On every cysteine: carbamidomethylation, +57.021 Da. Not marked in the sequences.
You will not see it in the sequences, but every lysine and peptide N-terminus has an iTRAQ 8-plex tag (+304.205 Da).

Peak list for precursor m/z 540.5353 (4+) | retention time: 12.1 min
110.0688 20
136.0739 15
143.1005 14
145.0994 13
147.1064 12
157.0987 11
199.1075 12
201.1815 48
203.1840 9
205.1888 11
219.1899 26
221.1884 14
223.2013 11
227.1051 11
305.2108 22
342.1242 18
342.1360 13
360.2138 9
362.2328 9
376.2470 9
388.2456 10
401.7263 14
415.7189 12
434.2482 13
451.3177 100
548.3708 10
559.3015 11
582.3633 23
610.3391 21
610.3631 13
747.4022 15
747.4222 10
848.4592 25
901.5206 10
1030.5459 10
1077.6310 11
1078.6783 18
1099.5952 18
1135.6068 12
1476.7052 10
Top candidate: TFGHTVTSPEDTMK (confident)
Modifications: only the fixed ones
Precursor error: -3.2 ppm
Intensity explained: 42%
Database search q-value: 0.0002
Order not shown by the fragments: T1-G3, V6-S8, P9-D11
Assignments: y1 = 451.3177; y2 = 582.3633; b3 = 610.3391; b4 = 747.4022; b5 = 848.4592; b8 = 1135.6068; b11 = 1476.7052; b5-H2O 2+ = 415.7189; b7-H2O = 1030.5459; b8-H2O 2+ = 559.3015; immonium H = 110.0688; tag ion = 305.2108

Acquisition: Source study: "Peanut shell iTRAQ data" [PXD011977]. The sample under study is from Arachis hypogaea. Recorded for this sample: run type: fraction series; material: shell; extract: high-pH reversed-phase peptide fraction; itraq channels: mixed treatment conditions. The sample was digested using trypsin. The instrument used was TripleTOF 5600.